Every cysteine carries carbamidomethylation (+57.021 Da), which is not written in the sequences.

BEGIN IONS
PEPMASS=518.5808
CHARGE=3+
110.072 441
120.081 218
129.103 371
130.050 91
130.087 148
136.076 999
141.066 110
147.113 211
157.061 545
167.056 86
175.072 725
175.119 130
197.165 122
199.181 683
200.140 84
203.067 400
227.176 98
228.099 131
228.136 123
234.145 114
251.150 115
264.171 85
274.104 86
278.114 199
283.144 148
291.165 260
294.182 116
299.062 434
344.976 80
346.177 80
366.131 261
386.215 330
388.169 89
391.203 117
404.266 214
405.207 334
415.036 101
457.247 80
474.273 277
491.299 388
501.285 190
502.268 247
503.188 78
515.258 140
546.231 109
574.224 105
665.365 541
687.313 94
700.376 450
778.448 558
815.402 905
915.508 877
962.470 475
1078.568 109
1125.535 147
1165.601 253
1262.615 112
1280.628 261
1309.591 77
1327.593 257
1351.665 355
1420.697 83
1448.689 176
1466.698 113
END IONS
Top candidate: [+27.9949]-SSADSYHLFINGSK, less likely / SSADS[+27.9949]YHLFINGSK, less likely / SS[+27.9949]ADSYHLFINGSK, less likely / S[+27.9949]SADSYHLFINGSK, less likely
Protein match: Biotin carboxylase (SMACR_09567, A0A8S8ZG96)
Measured neutral mass: 1552.721 Da
Peak identities under the best match: 136.076: Y immonium, 915.508: y8, 175.072: a2, 778.448: y7, 665.365: y6, 110.072: H immonium, 203.067: b2, 129.103: y1-H2O, 1351.665: y12, 405.207: y4, 366.131: int DSY, 1280.628: y11, 291.165: y3, 1165.601: y10, 120.081: F immonium, 147.113: y1, 130.087: y1-NH3, 228.136: int IN, 251.150: int HL, 234.145: y2, 1262.615: y11-H2O, 1078.568: y9, 274.104: b3, 200.140: int IN-CO, 1420.697: y13-H2O, 503.188: int DSYH

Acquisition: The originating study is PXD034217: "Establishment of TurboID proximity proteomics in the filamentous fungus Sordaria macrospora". organism=Sordaria macrospora. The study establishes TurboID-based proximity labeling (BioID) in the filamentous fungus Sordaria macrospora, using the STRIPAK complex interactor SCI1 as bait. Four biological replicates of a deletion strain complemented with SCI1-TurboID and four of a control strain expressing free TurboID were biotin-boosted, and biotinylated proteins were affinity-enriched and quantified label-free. The sample: material: mycelium; medium: Sordaria Westergaard's medium with 50 nM biotin and 40 mg/L arginine; time: 4 days growth; treatment: biotin boost 10 µM, 30 min; extract: biotin affinity purification (Strep-Tactin). Cleavage enzyme: trypsin. Acquisition was done on Q Exactive HF. Fragment m/z values are singly charged equivalents where a charge could be assigned, and as recorded otherwise.